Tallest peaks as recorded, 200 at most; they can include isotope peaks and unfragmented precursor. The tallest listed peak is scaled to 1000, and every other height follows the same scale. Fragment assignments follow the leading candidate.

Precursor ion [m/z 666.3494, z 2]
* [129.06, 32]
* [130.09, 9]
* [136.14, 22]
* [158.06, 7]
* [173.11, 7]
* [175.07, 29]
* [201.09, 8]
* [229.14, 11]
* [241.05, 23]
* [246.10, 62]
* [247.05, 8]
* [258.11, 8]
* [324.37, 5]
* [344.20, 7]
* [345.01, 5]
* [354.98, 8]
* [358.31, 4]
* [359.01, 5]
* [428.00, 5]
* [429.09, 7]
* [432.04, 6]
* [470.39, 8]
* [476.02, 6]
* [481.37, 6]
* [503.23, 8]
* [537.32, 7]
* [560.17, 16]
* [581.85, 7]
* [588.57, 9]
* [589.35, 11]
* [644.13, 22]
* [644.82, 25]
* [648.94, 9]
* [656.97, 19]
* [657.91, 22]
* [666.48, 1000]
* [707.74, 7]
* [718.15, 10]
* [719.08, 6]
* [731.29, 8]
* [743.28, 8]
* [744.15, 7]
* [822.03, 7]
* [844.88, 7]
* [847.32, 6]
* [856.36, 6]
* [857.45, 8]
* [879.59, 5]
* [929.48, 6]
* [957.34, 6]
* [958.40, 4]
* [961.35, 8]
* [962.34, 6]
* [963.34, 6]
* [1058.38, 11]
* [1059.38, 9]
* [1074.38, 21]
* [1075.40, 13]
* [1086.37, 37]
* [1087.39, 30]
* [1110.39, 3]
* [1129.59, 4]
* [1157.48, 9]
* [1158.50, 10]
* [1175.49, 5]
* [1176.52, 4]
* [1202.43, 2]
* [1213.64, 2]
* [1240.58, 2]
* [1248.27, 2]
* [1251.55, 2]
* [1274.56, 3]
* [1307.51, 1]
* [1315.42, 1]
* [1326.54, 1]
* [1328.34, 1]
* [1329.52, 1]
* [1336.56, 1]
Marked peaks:
175.07 y1 +R
246.10 y2 +A
476.02 y4 +TE
589.35 y5 +L
718.15 y6 +E
847.32 y7 +E
961.35 y8 +N
481.37 y8^2
1074.38 y9 +L
258.11 b2 +TR
743.28 b6
856.36 b7 +L
957.34 b8 +T
1086.37 b9 +E
1157.48 b10 +A
158.06 y1-NH3
229.14 y2-NH3
1213.64 y10-NH3
241.05 b2-NH3
1129.59 a10
656.97 precursor-H2O^2
719.08 y6+i
958.40 b8+i
962.34 y8+i
1075.40 y9+i
1087.39 b9+i
Rank 1: TRLNEELTEAR - 99%
Modified residues: none
Molecular formula: C54H94N18O21
Mass error: +0.1 ppm
Explained intensity: 21%
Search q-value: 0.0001
Observed mass: 1330.684 Da
Residues the ladder does not order: T1-R2

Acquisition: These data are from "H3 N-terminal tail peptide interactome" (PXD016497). The sample was obtained from Xenopus laevis. Experimental condition: material: egg extract; extract: biotinylated H3.3 N-terminal tail peptide pull-down, streptavidin beads. The protease used was trypsin. Precursors were fragmented using HCD; instrument: Orbitrap Fusion. Low-resolution MS/MS; allow 0.5 m/z on fragment masses.